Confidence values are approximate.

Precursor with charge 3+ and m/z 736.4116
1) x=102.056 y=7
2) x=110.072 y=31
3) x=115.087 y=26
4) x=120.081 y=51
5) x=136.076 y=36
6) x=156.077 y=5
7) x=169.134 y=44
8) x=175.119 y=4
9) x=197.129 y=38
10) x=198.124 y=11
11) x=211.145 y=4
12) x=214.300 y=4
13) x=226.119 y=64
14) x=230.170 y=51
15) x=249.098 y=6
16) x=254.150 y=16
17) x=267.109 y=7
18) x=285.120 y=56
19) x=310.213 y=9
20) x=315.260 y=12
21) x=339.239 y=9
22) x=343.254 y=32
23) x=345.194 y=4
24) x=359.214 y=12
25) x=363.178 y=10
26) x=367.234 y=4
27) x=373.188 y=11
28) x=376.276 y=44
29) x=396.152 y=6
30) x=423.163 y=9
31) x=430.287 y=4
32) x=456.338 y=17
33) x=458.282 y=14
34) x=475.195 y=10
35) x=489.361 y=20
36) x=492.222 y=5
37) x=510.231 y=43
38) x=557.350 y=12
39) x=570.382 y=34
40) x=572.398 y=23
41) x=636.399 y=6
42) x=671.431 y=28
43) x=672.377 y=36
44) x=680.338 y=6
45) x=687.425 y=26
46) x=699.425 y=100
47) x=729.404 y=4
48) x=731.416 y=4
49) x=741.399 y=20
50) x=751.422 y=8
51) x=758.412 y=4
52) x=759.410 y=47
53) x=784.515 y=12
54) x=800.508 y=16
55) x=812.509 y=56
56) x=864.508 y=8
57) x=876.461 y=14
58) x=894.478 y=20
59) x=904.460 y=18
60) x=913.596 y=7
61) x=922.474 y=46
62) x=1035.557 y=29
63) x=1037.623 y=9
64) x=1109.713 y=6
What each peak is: y2 (285.120), y4 (510.231), y6 (680.338), y8 (876.461), b1 (343.254), b2 (456.338), b3 (570.382), b4 (699.425), b5 (812.509), b7 (1037.623), y2-H2O (267.109), y3-NH3 (396.152), y4-H2O (492.222), a1 (315.260), a4 (671.431), a5 (784.515), int PVG (254.150), int PQH (363.178), int PVGL (367.234), int PQF (373.188), imm E (102.056), imm H (110.072), imm F (120.081), tag ion (230.170)
Top hit: [TMT6plex]-IINELPQFFPVGLPQHE
Confidence in the match: almost certain
Mods: a TMT 6/10/11-plex tag on the N-terminus
Elemental formula: C102[13C]4H160N23[15N]O27
Calculated mass: 2206.1989 Da
Precursor mass error: +6.4 ppm
Cleavages seen: 10 of 16
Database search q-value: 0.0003
Observed mass: 2206.213 Da
Order taken from the database: P6-Q7, P10-V11, G12-L13, P14-Q15, H16-E17
Another precursor seems to contribute: [TMT6plex]-EVVDSYLPVILDM[Oxidation]IK[TMT6plex], 3+, precursor 736.76. Ions: y1 (376.276), b2 (458.282), y2 (489.361), b3 (557.350), y3 (636.399), b4 (672.377), y4 (751.422), b5 (759.410), y5 (864.508), b6 (922.474), b7 (1035.557)

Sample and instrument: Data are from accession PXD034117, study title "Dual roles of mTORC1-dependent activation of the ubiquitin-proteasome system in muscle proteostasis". Organism(s): Mus musculus. Recorded for this sample: material: skeletal muscle. For digestion, trypsin was used. The mass spectrometer was Q Exactive HF.